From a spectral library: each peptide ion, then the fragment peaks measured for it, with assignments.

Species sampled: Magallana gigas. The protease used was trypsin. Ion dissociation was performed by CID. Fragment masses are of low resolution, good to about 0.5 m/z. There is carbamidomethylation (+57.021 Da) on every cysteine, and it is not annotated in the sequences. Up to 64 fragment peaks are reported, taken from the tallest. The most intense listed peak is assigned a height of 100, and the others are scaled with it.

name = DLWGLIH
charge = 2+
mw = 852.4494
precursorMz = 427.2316
M/Z	abundance	annotation
698.34	1
626.34	10	y5 isotope
625.35	100	y5
593.32	5
585.30	3	b5
567.37	2	b5-H2O
472.25	2	b4
440.32	3	y4 isotope
439.32	46	y4
418.33	17	precursor-H2O++
416.30	1	b3 isotope
415.26	23	b3
409.35	2
397.28	4	b3-H2O
382.33	2	y3
370.31	4
369.46	2
313.30	12	y5++
304.79	2
269.20	3	y2
261.22	1
233.27	2
229.14	30	b2
201.14	38	a2
183.20	2
159.14	4	imm W
156.09	2	y1
$$$$
ID confidence: 0.99